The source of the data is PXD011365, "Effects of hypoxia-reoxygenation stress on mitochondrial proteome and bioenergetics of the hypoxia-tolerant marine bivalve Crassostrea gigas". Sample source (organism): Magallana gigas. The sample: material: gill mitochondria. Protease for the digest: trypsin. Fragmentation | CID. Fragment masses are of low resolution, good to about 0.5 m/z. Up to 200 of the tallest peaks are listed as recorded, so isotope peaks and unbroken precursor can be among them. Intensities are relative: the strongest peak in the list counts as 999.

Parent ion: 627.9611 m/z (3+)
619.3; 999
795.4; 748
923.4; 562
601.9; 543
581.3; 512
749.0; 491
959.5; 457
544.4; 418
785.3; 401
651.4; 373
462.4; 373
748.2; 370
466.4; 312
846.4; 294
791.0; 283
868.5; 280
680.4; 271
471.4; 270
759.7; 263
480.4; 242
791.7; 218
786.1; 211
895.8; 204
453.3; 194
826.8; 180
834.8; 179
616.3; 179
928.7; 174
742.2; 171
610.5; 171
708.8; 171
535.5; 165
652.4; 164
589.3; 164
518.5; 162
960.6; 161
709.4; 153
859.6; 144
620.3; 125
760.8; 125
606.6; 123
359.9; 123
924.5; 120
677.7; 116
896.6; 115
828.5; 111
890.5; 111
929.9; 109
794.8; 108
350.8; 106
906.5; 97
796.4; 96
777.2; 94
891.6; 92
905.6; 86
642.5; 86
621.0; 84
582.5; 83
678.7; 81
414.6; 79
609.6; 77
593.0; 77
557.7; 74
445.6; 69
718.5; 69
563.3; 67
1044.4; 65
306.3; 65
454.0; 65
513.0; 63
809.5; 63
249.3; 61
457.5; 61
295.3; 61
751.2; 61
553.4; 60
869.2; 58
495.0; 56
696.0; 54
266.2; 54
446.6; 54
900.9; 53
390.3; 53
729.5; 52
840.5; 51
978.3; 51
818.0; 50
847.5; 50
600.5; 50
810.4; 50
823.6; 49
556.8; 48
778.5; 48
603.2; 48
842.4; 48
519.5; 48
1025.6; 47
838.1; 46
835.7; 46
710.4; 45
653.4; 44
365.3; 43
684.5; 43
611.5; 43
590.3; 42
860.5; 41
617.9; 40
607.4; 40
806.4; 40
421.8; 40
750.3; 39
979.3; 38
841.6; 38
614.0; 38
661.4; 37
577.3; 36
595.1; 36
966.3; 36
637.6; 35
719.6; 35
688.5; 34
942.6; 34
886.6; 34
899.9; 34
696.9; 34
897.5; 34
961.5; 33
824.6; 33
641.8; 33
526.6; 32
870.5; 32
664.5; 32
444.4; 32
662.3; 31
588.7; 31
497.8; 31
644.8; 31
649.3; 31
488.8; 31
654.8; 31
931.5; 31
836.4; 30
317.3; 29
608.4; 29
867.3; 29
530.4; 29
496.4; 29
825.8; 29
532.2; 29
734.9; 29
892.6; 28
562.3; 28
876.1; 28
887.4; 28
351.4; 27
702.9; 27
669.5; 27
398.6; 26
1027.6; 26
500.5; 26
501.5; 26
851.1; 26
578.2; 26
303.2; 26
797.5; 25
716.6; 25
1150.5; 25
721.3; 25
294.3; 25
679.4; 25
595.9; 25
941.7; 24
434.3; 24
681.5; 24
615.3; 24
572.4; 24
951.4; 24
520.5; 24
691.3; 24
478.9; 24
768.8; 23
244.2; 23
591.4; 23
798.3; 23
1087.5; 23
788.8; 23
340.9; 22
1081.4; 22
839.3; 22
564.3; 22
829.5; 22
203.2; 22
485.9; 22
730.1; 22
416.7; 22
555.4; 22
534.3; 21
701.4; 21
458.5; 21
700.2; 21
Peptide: MVERGDASIQDVDTAM[+15.9949]K 99%
Monoisotopic mass: 1880.8608 Da
Precursor error: +0.3 ppm
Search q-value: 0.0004
Ion assignments: y2 294.3 | y3 365.3 | y8^2+ 462.4 | y4 466.4 | b9-H2O^2+ 471.4 | b9^2+ 480.4 | b10-H2O^2+ 535.5 | b10^2+ 544.4 | y5 581.3 | y5 isotope 582.5 | b11^2+ 601.9 | b12-H2O^2+ 642.5 | b12^2+ 651.4 | y6 680.4 | y6 isotope 681.5 | b13^2+ 708.8 | b14^2+ 759.7 | b15^2+ 794.8 | y7 795.4 | y7 isotope 796.4 | y15^2+ 826.8 | b8-H2O 828.5 | b8-H2O isotope 829.5 | b8 846.4 | b8 isotope 847.5 | b16-H2O^2+ 859.6 | b16^2+ 868.5 | y8 923.4 | y8 isotope 924.5 | b9 959.5 | b9 isotope 960.6